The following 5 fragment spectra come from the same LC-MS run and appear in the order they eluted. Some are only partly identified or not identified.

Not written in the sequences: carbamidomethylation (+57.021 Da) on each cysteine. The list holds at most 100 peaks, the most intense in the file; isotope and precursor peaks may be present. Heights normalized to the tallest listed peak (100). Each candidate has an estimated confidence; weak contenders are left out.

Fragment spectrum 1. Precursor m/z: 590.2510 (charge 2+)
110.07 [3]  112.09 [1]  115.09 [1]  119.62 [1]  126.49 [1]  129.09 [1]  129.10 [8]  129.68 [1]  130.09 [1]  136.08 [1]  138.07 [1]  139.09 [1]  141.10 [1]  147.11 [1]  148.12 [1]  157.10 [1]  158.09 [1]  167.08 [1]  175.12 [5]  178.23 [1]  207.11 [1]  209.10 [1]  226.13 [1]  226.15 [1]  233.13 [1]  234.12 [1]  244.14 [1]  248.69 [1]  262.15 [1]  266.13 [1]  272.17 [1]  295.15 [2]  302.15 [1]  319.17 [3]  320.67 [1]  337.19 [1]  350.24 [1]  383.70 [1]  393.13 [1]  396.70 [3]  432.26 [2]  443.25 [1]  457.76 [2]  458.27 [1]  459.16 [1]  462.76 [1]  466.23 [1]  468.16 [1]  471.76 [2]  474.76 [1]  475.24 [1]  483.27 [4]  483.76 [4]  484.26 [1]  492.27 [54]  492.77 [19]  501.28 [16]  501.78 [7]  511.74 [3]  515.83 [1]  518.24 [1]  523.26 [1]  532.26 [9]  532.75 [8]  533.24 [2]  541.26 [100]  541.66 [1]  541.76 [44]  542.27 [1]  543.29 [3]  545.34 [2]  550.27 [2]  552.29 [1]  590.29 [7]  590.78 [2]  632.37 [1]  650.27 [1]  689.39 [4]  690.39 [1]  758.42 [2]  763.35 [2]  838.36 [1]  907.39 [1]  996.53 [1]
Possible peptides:
* S(ph)RS(ph)GSIIGSR, probable, 90%
* S(ph)RSGS(ph)IIGSR, outside chance, 10%
Same sequence; the site is what is uncertain.
Formula: C40H76N16O21P2
Matched peaks (top candidate):
* 541.26 = precursor-98^2+
* 541.76 = precursor-98^2+ iso1
* 175.12 = y1
* 689.39 = y7
* 319.17 = y3
* 758.42 = y8-98
* 432.26 = y4
* 457.76 = y9-98^2+
* 763.35 = b7-98
* 545.34 = y5
* 468.16 = internal RS(ph)GS
* 690.39 = y7 iso1
* 393.13 = b3-98
* 458.27 = y9-98^2+ iso1
* 262.15 = y2
* 158.09 = y1-17
* 650.27 = b6-98
* 302.15 = y3-17
* 632.37 = y6
* 907.39 = b9-98
* 542.27 = precursor-98^2+ iso2
* 244.14 = y2-18
* 226.13 = b2-98
* 112.09 = imm. R-17

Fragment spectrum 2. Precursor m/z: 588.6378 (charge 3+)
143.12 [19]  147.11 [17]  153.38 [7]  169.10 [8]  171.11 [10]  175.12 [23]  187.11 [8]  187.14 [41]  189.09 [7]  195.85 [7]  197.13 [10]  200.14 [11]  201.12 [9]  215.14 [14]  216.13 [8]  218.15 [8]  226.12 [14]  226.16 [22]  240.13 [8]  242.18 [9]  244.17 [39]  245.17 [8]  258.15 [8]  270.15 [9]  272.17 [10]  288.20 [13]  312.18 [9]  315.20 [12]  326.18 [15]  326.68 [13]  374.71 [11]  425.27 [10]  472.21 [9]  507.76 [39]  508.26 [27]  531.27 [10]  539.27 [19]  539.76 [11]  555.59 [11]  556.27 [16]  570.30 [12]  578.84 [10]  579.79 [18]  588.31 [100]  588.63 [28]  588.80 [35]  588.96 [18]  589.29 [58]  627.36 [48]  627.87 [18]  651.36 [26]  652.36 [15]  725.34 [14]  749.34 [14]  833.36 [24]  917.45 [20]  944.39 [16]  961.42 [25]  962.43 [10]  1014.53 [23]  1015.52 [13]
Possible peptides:
* KNTS(ph)PPSSDKTIIAPK, favoured, 75%
* KNT(ph)SPPSSDKTIIAPK, outside chance, 15%
Same sequence; the site is what is uncertain.
Matched peaks (top candidate):
* 627.36 = y12^2+
* 244.17 = y2
* 588.63 = precursor^3+
* 226.16 = y2-18
* 147.11 = y1
* 326.18 = b3-18
* 226.12 = b2-17
* 725.34 = b13^2+
* 315.20 = y3
* 245.17 = y2 iso1

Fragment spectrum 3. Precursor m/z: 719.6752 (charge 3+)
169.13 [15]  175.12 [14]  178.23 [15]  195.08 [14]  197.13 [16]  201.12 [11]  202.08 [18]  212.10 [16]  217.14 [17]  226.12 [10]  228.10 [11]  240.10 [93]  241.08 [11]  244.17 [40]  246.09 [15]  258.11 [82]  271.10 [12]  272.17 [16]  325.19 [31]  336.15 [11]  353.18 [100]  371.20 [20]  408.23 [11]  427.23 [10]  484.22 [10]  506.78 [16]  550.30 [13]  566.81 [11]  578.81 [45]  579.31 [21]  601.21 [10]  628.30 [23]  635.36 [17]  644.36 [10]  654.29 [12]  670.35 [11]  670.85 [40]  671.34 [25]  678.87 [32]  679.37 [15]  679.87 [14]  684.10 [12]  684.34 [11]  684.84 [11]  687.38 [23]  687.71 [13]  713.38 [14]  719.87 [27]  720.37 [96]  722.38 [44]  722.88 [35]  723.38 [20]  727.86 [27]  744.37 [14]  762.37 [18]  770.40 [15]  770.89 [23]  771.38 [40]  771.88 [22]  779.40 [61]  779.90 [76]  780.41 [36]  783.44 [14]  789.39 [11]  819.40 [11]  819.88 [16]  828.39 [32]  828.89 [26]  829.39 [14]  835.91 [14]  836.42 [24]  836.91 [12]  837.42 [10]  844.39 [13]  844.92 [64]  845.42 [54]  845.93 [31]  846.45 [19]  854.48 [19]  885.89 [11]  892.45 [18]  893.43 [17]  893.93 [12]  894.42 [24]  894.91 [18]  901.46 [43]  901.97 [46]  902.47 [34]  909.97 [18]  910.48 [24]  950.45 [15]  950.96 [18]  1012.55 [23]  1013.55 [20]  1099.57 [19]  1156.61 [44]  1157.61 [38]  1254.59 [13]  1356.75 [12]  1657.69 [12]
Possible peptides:
* EQLMNSSLGSGTASLRS(ph)NPK, favoured, 80%
* EQLMNSSLGSGTAS(ph)LRSNPK, outside chance, 20%
Same sequence; the site is what is uncertain.
Matched peaks (top candidate):
* 353.18 = b3-18
* 240.10 = b2-18
* 258.11 = b2
* 779.90 = y16-98^2+ iso1
* 844.92 = y17-98^2+
* 779.40 = y16-98^2+
* 845.42 = y17-98^2+ iso1
* 901.97 = y18-98^2+ iso1
* 578.81 = y12-98^2+
* 1156.61 = y12-98
* 722.38 = y15-98^2+
* 901.46 = y18-98^2+
* 771.38 = y15^2+
* 244.17 = y2
* 1157.61 = y12-98 iso1
* 780.41 = y16-98^2+ iso2
* 722.88 = y15-98^2+ iso1
* 902.47 = y18-98^2+ iso2
* 678.87 = y14-98^2+
* 828.39 = y16^2+
* 727.86 = y14^2+
* 828.89 = y16^2+ iso1
* 1012.55 = y10-98
* 579.31 = y12-98^2+ iso1
* 371.20 = b3
* 1013.55 = y10-98 iso1
* 723.38 = y15-98^2+ iso2
* 854.48 = y8-98
* 1099.57 = y11-98
* 202.08 = internal NS
* 762.37 = y15-18^2+
* 635.36 = y13-98^2+
* 212.10 = internal NP
* 506.78 = y10-98^2+
* 819.88 = y16-17^2+
* 246.09 = internal MN
* 679.37 = y14-98^2+ iso1
* 950.45 = y18^2+
* 829.39 = y16^2+ iso2
* 783.44 = y7-98
* 679.87 = y14-98^2+ iso2
* 1254.59 = y12
* 550.30 = y11-98^2+
* 1356.75 = y14-98
* 819.40 = y16-18^2+
* 201.12 = internal SL
* 241.08 = b2-17
* 684.34 = y13^2+
* 684.84 = y13^2+ iso1
* 484.22 = b4-18
* 427.23 = y4-98

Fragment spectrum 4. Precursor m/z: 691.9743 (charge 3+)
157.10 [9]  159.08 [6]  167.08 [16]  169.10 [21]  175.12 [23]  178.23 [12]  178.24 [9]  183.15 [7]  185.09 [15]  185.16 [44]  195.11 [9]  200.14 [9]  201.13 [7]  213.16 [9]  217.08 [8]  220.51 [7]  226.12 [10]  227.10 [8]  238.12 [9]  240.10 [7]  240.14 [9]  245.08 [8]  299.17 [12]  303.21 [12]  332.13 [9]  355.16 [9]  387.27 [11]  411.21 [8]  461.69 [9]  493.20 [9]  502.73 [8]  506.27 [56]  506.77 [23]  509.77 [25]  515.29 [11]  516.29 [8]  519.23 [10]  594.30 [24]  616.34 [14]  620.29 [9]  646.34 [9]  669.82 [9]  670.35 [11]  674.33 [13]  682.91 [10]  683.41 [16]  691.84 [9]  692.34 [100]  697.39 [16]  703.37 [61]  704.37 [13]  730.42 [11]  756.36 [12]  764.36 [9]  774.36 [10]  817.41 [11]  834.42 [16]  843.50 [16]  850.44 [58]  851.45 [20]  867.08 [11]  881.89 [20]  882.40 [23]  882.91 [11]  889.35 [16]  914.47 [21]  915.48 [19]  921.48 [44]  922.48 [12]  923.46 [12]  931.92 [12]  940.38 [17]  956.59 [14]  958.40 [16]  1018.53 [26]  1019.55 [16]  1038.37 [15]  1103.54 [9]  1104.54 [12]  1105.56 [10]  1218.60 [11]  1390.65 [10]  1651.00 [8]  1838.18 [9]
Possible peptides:
* ETRNS(ph)WDSPAFSNDVIR, uncertain, 60%
* ET(ph)RNSWDSPAFSNDVIR, outside chance, 25%
* ETRNSWDS(ph)PAFSNDVIR, outside chance, 10%
Same sequence; the site is what is uncertain.
Matched peaks (top candidate):
* 703.37 = y6
* 850.44 = y7
* 921.48 = y8
* 1018.53 = y9
* 509.77 = y9^2+
* 175.12 = y1
* 851.45 = y7 iso1
* 958.40 = b8-98
* 1038.37 = b8-18
* 616.34 = y5
* 704.37 = y6 iso1
* 922.48 = y8 iso1
* 387.27 = y3
* 1105.56 = y10

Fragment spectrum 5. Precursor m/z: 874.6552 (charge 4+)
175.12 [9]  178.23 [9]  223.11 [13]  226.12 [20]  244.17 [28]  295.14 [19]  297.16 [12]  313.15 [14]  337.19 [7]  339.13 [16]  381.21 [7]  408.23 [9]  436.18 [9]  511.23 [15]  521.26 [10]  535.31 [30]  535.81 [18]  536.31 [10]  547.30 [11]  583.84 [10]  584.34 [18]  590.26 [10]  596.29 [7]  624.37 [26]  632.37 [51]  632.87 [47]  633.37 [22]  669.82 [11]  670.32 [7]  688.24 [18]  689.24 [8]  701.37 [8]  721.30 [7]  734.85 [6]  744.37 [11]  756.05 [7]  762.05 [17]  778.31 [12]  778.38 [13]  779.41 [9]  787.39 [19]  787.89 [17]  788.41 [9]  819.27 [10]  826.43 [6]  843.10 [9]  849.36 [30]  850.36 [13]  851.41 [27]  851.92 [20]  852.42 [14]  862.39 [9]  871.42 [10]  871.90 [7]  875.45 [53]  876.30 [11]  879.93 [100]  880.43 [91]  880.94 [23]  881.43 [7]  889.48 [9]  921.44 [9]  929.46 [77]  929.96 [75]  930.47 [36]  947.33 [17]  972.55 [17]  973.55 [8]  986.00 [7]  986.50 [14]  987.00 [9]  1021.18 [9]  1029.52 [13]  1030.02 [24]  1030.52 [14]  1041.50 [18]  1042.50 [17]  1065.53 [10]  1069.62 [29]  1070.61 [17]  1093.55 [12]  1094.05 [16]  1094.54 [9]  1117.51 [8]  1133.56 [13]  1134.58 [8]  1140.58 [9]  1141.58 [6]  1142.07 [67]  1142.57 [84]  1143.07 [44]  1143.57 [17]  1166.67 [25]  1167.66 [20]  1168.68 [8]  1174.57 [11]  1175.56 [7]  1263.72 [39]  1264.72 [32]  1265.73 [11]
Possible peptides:
* FPVREDLS(ph)DVTDEDT(ph)GPAQPPPPSKLPGAFR, favoured, 75%
* FPVREDLS(ph)DVT(ph)DEDTGPAQPPPPSKLPGAFR, outside chance, 15%
Same sequence; the site is what is uncertain.
Matched peaks (top candidate):
* 632.37 = y12^2+
* 632.87 = y12^2+ iso1
* 1263.72 = y12
* 1264.72 = y12 iso1
* 535.31 = y10^2+
* 1069.62 = y10
* 1166.67 = y11
* 1030.02 = y20-98^2+
* 633.37 = y12^2+ iso2
* 1167.66 = y11 iso1
* 226.12 = internal GPA
* 535.81 = y10^2+ iso1
* 1041.50 = b9-98
* 1042.50 = b9-98 iso1
* 972.55 = y9
* 1030.52 = y20-98^2+ iso1
* 297.16 = internal PAQ
* 744.37 = b6
* 1265.73 = y12 iso2
* 547.30 = y5
* 583.84 = y11^2+
* 536.31 = y10^2+ iso2
* 521.26 = b9-98^2+
* 1140.58 = b10-98
* 175.12 = y1
* 973.55 = y9 iso1
* 1168.68 = y11 iso2
* 1141.58 = b10-98 iso1

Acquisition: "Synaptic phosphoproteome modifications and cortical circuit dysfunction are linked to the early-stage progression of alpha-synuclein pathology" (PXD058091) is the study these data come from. Species sampled: Mus musculus. Conditions of this sample: strain: C57; material: sensorimotor cortex homogenate; treatment: monomeric alpha-synuclein (control); time: 3 months post-injection; extract: phosphopeptide enrichment (PolyMAC). Digestion: trypsin. Setup: Orbitrap Fusion Lumos, HCD.